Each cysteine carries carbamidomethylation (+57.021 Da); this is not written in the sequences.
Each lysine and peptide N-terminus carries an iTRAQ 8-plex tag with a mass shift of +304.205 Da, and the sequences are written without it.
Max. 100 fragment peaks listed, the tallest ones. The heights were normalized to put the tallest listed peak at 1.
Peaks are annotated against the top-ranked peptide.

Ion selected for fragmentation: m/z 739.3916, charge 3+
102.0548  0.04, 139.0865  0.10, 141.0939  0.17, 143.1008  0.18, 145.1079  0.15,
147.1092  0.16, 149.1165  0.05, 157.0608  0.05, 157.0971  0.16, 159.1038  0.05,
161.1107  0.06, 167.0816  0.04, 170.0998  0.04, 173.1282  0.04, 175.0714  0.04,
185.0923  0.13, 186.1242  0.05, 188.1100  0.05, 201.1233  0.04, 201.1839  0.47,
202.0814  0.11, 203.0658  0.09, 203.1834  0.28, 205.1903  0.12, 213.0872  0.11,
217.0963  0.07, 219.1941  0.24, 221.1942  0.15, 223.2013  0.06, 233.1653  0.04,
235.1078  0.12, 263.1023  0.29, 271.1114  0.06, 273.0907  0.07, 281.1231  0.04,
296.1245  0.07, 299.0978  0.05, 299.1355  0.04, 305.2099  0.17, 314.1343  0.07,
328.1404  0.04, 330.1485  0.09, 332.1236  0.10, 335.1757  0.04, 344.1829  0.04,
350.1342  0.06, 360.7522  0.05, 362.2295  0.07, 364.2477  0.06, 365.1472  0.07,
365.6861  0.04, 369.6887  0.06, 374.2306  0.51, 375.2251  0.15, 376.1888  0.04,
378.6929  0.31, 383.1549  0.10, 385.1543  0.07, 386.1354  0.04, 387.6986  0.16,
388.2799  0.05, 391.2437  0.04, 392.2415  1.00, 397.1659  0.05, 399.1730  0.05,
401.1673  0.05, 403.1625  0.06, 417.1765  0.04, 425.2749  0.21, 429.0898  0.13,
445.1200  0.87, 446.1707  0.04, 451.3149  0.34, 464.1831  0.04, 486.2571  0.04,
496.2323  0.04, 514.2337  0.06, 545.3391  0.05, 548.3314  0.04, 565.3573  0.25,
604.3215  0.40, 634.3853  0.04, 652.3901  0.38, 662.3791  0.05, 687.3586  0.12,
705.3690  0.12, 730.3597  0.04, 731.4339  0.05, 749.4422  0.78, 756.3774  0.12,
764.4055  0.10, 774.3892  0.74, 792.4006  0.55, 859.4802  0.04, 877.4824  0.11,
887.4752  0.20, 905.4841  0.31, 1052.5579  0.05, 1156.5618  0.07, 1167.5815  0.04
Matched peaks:
int PS-28 157.0971
int PS-18 167.0816
int SI-28 173.1282
int DS-28 175.0714
int PS 185.0923
int SI 201.1233
int SN 202.0814
int DS 203.0658
int PD 213.0872
int FD-28 235.1078
int FD 263.1023
int PSN-18 281.1231
int PDT-18 296.1245
int PSN 299.1355
tag ion 305.2099
int PDT 314.1343
int FDS-18 332.1236
int FDS 350.1342
a1 364.2477
y4^2 375.2251
int IFD 376.1888
b1 392.2415
int PDTS 401.1673
y1 451.3149
y2-17 548.3314
y2 565.3573
b3 604.3215
y3-18 634.3853
y3 652.3901
b4-18 687.3586
b4 705.3690
y4-18 731.4339
y4 749.4422
a5 764.4055
b5-18 774.3892
b5 792.4006
a6 877.4824
b6-18 887.4752
b6 905.4841
b7 1052.5579
b8 1167.5815
Potential peptides:
* SPDTSIFDSNVPSNK	0.99
Modified residues: only the fixed ones
Elemental formula: C82[13C]14H154N24[15N]2O33
Precursor mass error: -2.4 ppm
Matched intensity: 54%
Bond coverage: 11 of 14
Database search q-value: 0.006
From protein: Zinc finger CCCH domain-containing protein 14 (Zc3h14, Q7TMD5)
Observed mass: 2215.153 Da

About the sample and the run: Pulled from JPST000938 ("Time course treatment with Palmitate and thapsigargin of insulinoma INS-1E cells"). Material from Rattus rattus was analysed. Proteolysis: trypsin. These are HCD spectra acquired on LTQ Orbitrap Velos.